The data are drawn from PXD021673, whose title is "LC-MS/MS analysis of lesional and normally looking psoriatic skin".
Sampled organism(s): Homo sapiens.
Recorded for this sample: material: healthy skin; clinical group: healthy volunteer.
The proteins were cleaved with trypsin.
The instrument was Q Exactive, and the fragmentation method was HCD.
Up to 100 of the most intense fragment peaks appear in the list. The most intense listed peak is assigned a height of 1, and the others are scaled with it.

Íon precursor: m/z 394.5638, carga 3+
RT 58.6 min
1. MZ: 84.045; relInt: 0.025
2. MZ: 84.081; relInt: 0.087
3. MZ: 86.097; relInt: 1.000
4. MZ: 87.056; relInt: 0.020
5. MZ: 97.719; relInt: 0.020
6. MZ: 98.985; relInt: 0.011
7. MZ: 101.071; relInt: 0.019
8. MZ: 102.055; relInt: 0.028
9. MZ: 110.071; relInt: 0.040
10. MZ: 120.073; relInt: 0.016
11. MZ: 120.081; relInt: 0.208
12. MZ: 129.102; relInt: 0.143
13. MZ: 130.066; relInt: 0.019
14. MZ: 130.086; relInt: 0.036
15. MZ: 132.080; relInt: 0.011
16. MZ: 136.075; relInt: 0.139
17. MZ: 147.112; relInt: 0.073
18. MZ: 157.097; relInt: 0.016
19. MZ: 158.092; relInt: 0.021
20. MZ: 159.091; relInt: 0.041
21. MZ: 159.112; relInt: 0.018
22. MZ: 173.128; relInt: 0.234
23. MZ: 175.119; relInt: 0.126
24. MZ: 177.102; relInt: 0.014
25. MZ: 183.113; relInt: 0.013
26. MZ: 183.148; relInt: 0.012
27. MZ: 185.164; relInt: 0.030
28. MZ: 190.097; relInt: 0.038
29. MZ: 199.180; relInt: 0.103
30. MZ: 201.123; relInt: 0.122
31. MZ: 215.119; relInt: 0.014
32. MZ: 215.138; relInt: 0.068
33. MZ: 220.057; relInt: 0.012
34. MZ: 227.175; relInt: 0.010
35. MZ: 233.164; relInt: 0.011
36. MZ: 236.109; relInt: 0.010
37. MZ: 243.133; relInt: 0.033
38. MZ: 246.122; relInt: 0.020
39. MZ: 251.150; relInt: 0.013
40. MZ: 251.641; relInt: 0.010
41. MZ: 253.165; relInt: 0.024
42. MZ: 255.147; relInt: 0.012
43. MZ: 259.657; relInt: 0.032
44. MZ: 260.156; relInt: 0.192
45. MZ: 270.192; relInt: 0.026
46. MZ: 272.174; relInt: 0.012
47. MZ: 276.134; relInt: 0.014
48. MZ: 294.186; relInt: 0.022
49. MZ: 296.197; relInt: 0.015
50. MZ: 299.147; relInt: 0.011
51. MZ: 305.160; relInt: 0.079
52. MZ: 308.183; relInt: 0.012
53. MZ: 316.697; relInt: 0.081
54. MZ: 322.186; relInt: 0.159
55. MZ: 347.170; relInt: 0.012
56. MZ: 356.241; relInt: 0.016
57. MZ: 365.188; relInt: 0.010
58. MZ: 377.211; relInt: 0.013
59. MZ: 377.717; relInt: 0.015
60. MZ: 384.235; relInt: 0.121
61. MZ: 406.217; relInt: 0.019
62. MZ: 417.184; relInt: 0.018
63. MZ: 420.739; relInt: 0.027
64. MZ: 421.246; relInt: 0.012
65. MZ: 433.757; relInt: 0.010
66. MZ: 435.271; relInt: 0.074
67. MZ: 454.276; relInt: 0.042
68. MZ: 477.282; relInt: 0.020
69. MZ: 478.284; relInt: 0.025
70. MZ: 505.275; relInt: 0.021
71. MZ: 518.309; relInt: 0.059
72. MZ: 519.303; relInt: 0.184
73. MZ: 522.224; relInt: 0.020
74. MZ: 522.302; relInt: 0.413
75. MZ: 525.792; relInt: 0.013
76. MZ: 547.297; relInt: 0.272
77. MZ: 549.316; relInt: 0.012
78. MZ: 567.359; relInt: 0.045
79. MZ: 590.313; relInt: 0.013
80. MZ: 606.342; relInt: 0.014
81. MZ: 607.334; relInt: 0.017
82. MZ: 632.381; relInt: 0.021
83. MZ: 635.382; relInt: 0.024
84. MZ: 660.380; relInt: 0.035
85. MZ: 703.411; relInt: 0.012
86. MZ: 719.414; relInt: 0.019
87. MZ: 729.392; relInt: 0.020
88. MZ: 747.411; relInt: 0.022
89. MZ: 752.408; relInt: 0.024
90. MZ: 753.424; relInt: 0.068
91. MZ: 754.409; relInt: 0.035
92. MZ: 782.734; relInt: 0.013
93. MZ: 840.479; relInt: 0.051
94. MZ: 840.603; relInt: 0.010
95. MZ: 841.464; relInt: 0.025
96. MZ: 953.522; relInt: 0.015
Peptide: IRNYLSIFR (confident, 99%)
Monoisotopic mass: 1180.6717 Da
Mass error: -1.8 ppm
Cleavages seen: 7 of 8
Source protein: Calpain-1 catalytic subunit (CAPN1, P07384)
Organism: Homo sapiens
Peak assignments: 86.097: imm L/I, 87.056: imm N, 120.081: imm F, 136.075: imm Y, 158.092: y1-NH3, 173.128: internal-LS-CO, 175.119: y1, 183.113: internal-LS-H2O, 201.123: internal-LS, 253.165: b2-NH3, 270.192: b2, 305.160: y2-NH3, 322.186: y2, 356.241: a3, 384.235: b3, 435.271: y3, 505.275: y4-NH3, 519.303: a4, 522.302: y4, 525.792: y8-H2O++, 547.297: b4, 635.382: y5, 660.380: b5, 719.414: a6, 747.411: b6